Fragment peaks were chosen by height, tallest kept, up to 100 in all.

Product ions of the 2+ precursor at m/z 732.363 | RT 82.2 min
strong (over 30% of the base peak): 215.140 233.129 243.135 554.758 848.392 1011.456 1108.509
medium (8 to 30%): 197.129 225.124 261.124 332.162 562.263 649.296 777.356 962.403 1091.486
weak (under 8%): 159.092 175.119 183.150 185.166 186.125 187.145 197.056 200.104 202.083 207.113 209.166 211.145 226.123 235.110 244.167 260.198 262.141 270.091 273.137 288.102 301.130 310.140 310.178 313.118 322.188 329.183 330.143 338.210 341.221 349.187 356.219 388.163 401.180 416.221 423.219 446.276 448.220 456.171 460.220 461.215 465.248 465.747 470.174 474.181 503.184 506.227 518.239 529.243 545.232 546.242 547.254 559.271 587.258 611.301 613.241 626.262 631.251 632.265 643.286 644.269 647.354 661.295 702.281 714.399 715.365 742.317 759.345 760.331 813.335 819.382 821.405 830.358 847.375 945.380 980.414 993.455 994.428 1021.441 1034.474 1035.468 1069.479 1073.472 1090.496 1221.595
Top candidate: ELLPYAQSNWDK (99%)
Modified residues: none; Explained intensity: 80%; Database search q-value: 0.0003; Order not shown by the fragments: E1-L2, D11-K12
Peak labels: a2 215.14, y9 1108.51, b2 243.14, y7 848.39, y9^2 554.76, int PY-28 233.13, y8 1011.46, y5 649.30, b2-18 225.12, int PY 261.12, y6 777.36, int PYA 332.16, y9-17 1091.49, y4 562.26, y6-17 760.33, int PYAQ 460.22, y2 262.14, y10 1221.60, y3 448.22, W immonium 159.09, int PYAQSN 661.30, y9-18 1090.50, y10^2 611.30, int PYAQS 547.25, int LP-28 183.15, b3 356.22, int LP 211.15, int NW 301.13, y9-17^2 546.24, y6-18 759.35, b3-18 338.21, y8-17 994.43, y5-17 632.27, int YA-28 207.11, int AQ 200.10, y4-17 545.23, int YA 235.11, int AQSN 401.18, int NW-28 273.14, int SN 202.08, y8^2 506.23, int SNW 388.16, int QSN 330.14

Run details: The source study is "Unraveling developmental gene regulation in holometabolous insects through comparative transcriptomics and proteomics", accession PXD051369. Organism: Bombyx mori. Sample conditions: material: whole animal; time: pupa, day 3 post-pupation; stage: pupa. enzyme=trypsin. Peptides were fragmented with HCD and the spectra were recorded on Orbitrap Exploris 480.